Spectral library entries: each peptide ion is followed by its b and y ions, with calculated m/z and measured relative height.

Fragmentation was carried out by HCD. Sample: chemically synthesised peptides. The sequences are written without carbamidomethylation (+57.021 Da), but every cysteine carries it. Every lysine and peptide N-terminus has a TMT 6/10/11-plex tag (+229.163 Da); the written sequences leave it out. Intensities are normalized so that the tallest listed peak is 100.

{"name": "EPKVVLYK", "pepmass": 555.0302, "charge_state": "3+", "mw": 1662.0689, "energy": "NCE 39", "mz": [652.939, 359.213, 652.423, 539.339, 506.334, 456.800, 562.876, 376.276, 751.492, 407.265, 644.407, 850.560, 604.413, 813.523, 912.592, 1011.660], "y": [100, 68, 42, 39, 37, 34, 29, 26, 24, 21, 8, 8, 5, 3, 3, 3], "ion": ["y7++", "b1", "y3", "y2", "b5++", "b4++", "b6++", "y1", "y4", "b3++", "b7++", "y5", "y6++", "b3", "b4", "b5"]}

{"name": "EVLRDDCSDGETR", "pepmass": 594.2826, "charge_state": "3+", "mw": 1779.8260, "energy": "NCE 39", "mz": [276.167, 479.264, 462.231, 175.119, 660.309, 753.341, 458.281, 824.320, 571.365, 421.750, 664.290, 359.213, 688.819, 577.258, 364.237, 559.279, 711.818, 803.864, 939.347, 602.795, 1054.374, 405.209], "y": [100, 73, 66, 52, 45, 28, 27, 25, 21, 19, 17, 16, 15, 13, 8, 8, 7, 6, 6, 4, 3, 2], "ion": ["y2", "b6++", "y4", "y1", "b9++", "b11++", "b2", "y7", "b3", "b5++", "y6", "b1", "b10++", "y5", "b4++", "b7++", "y12++", "b12++", "y8", "b8++", "y9", "y3"]}

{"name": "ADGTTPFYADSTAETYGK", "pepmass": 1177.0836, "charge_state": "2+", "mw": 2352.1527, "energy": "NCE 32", "mz": [416.234, 675.351, 1085.568, 433.297, 574.303, 697.408, 596.361, 1268.600, 376.276, 919.472, 301.207, 897.488, 1271.632, 826.451, 1082.536, 1200.595, 1678.816, 473.256, 998.536, 1153.573, 1434.695], "y": [100, 88, 55, 47, 41, 39, 28, 26, 23, 23, 22, 18, 16, 15, 15, 15, 13, 12, 8, 8, 8], "ion": ["b2", "b5", "y8", "y2", "b4", "y4", "y3", "b10", "y1", "b7", "b1", "y6", "y10", "y5", "b8", "y9", "y13", "b3", "y7", "b9", "y11"]}

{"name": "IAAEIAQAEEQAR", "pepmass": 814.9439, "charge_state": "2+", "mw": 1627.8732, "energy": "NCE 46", "mz": [614.371, 343.254, 175.119, 414.291, 485.328, 727.455, 374.215, 503.257, 798.492, 246.156, 703.337, 1015.517, 902.433, 926.551, 1286.634, 632.300, 831.396, 1215.596, 1144.559, 997.588], "y": [100, 59, 57, 51, 40, 35, 23, 19, 19, 12, 7, 7, 6, 5, 5, 4, 3, 3, 2, 1], "ion": ["b4", "b1", "y1", "b2", "b3", "b5", "y3", "y4", "b6", "y2", "y6", "y9", "y8", "b7", "y12", "y5", "y7", "y11", "y10", "b8"]}